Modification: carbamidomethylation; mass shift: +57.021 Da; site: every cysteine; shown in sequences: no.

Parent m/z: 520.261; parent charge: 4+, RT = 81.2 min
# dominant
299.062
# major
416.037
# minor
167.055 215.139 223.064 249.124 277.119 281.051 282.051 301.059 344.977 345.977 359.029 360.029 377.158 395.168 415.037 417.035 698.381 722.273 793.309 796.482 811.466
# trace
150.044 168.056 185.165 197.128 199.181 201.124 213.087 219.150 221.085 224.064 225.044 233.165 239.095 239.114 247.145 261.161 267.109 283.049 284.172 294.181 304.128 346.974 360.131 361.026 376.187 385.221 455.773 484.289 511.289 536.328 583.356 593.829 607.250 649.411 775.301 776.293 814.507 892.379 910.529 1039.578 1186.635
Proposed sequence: HEQPDDAVFEVIDVVTHK (almost certain, 99%)
Molecular formula: C92H140N24O31
Bond coverage: 14 of 17
Protein: Glycosyltransferase, putative (EHI_085980, C4M353)
Taxon: Entamoeba histolytica
Fragment matches: 239.114 (a2), 267.109 (b2), 284.172 (y2), 304.128 (b5++), 376.187 (int. VFE), 377.158 (b3-H2O), 385.221 (y3), 395.168 (b3), 455.773 (y8++), 484.289 (y4), 511.289 (y9-H2O++), 583.356 (y5), 593.829 (y10++), 607.250 (b5), 698.381 (y6), 722.273 (b6), 775.301 (b7-H2O), 776.293 (b7-NH3), 793.309 (b7), 811.466 (y7), 892.379 (b8), 910.529 (y8), 1039.578 (y9), 1186.635 (y10)

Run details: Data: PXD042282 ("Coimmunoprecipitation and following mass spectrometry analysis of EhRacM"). organism=Entamoeba histolytica HM-1:IMSS. Conditions of this sample: strain: HM-1:IMSS; material: trophozoites; genotype: HA-EhRacM overexpression; treatment: DSP crosslinking; medium: BIS medium; extract: anti-HA co-immunoprecipitation eluate. The peptides result from digestion with trypsin. Spectra were acquired on Orbitrap Fusion Lumos.